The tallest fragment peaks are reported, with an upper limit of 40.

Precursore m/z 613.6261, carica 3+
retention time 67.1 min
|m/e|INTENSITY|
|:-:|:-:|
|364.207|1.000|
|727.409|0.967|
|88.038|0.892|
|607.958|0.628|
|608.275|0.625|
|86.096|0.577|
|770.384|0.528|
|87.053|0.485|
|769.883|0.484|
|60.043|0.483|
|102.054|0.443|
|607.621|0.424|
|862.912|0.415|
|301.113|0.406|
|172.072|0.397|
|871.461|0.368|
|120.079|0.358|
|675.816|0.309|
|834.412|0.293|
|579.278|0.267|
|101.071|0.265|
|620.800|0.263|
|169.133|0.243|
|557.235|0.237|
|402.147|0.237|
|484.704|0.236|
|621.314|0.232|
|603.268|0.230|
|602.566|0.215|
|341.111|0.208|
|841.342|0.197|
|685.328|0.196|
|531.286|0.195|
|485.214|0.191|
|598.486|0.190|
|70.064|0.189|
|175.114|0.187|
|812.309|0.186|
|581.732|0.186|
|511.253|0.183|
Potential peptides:
  NGEGIEAFQGSPVENLR with a sodium ion in place of a proton (+21.982 Da) (unlocalised) (low)
Neutral mass: 1837.856 Da
Matched peaks: y6++ at 364.21, y6 at 727.41, precursor-H2O+++ M+1 at 607.96, Imm-L/I at 86.10, y14++ M+1 at 770.38, y14++ at 769.88, Imm-E at 102.05, precursor-H2O+++ at 607.62, y16++ at 862.91, b3 at 301.11, b2 at 172.07, y8 at 871.46, Imm-F at 120.08, y12-H2O++ at 675.82, Imm-Q at 101.07, b4-NH3 at 341.11, y4 at 531.29, Imm-P at 70.06

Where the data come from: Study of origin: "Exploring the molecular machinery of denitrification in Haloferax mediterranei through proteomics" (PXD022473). The specimen is from Haloferax mediterranei ATCC 33500. Sample details: strain: R-4 (ATCC 33500); material: membrane fraction (detergent micelles); genotype: wild type; treatment: anaerobic with 50 mM nitrate (denitrifying); time: 6 days anaerobic incubation; medium: 20% salt water with 0.5% yeast extract; extract: Triton X-100 solubilised membrane proteins; method: reversed-phase peptide LC, positive ESI QTOF, Auto MS/MS. Proteolysis was carried out with trypsin. Ions fragmented via CID.